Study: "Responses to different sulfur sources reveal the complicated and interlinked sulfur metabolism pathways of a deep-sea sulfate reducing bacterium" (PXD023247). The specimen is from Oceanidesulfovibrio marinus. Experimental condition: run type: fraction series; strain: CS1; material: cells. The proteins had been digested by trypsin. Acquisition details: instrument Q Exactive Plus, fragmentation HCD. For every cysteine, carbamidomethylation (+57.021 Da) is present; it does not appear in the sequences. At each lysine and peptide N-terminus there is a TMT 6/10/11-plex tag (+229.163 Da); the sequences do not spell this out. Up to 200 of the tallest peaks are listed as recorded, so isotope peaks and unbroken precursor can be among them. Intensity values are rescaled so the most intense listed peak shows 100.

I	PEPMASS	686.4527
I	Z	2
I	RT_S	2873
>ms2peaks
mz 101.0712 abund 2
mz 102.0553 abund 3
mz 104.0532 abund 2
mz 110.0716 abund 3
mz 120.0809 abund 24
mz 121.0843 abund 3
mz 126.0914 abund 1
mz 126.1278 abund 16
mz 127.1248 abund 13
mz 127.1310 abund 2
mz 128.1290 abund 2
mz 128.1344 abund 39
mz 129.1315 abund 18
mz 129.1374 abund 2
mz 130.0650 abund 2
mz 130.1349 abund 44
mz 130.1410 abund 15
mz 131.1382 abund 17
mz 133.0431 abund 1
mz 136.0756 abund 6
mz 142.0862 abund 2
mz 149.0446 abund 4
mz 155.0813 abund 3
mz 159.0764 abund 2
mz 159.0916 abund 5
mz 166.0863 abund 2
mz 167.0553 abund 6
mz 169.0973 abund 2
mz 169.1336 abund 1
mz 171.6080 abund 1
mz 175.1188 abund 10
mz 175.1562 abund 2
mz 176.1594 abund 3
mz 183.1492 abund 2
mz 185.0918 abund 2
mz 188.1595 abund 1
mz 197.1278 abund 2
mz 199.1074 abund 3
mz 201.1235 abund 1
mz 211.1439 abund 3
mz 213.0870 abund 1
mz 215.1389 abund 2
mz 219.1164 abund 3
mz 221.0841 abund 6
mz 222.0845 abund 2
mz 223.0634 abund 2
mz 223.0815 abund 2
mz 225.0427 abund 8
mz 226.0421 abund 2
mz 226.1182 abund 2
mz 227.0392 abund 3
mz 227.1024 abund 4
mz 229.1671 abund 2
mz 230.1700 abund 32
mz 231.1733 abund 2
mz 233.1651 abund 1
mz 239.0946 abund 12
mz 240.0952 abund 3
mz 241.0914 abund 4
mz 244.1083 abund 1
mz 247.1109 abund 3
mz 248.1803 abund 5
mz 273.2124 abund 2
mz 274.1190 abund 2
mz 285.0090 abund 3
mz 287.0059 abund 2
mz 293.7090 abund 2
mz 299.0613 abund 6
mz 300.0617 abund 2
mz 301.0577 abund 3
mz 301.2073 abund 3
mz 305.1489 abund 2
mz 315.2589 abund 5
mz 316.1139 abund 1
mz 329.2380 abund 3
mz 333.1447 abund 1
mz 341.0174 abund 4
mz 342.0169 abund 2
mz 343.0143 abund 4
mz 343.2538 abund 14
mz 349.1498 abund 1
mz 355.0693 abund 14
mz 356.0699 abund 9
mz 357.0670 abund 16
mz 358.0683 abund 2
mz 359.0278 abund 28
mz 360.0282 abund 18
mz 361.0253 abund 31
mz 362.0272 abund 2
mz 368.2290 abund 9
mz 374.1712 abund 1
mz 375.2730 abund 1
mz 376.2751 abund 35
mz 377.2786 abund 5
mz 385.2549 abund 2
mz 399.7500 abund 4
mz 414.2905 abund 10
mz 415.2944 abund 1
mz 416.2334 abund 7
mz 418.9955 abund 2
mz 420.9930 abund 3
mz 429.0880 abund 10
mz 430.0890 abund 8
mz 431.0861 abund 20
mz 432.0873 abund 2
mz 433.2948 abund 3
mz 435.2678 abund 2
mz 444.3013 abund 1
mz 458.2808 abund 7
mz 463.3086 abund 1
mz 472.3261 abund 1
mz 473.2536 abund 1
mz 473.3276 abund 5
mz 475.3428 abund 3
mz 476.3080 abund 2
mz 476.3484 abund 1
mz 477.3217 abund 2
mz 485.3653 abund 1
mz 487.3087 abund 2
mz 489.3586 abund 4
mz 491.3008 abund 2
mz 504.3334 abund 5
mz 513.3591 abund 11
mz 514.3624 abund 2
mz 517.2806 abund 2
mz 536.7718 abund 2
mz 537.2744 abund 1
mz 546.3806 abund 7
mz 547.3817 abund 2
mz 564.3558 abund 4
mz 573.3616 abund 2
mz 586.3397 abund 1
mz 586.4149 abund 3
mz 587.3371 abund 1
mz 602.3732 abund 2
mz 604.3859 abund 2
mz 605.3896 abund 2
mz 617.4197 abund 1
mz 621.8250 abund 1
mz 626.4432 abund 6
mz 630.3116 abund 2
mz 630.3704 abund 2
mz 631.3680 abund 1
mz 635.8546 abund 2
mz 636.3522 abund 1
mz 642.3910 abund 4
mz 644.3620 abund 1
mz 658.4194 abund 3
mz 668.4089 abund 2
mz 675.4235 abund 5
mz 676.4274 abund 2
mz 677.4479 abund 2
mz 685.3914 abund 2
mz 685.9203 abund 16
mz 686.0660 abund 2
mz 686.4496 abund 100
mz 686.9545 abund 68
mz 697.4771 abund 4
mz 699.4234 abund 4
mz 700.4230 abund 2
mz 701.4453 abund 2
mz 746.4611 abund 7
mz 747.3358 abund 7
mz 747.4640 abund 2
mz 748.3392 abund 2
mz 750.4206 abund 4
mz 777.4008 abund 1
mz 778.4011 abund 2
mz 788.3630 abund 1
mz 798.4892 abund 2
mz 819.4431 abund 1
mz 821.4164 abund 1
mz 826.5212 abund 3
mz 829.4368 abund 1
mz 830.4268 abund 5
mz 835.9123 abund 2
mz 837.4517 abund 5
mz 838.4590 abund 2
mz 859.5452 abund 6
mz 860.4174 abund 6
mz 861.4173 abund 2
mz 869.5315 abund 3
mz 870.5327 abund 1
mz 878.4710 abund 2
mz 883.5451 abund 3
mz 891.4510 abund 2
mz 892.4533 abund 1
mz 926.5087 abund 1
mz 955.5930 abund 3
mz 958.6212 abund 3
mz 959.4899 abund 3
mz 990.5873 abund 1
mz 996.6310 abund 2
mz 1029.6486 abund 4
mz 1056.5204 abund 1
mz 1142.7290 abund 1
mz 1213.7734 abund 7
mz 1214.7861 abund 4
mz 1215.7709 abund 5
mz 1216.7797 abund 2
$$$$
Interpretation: LAVLAEGIK
Probability correct: 99%
Chemical formula: C58[13C]8H116N12[15N]2O16; Organism: Oceanidesulfovibrio marinus; Observed mass: 1370.891 Da; Termini: one end was not made by the enzyme; Order not shown by the fragments: none
Annotation:
102.0553 imm(E)
126.1278 reporter
127.1248 reporter
127.1310 reporter
128.1290 reporter
128.1344 reporter
129.1315 reporter
129.1374 reporter
130.1349 reporter
130.1410 reporter
131.1382 reporter
230.1700 whole tag
231.1733 whole tag M+1
315.2589 a1
343.2538 b1
376.2751 y1
377.2786 y1 M+1
414.2905 b2
415.2944 b2 M+1
485.3653 a3
489.3586 y2
513.3591 b3
514.3624 b3 M+1
546.3806 y3
547.3817 y3 M+1
626.4432 b4
675.4235 y4
676.4274 y4 M+1
677.4479 prec-H2O^2+
686.4496 prec^2+
686.9545 prec^2+ M+1
697.4771 b5
746.4611 y5
747.4640 y5 M+1
826.5212 b6
859.5452 y6
883.5451 b7
958.6212 y7
996.6310 b8
1029.6486 y8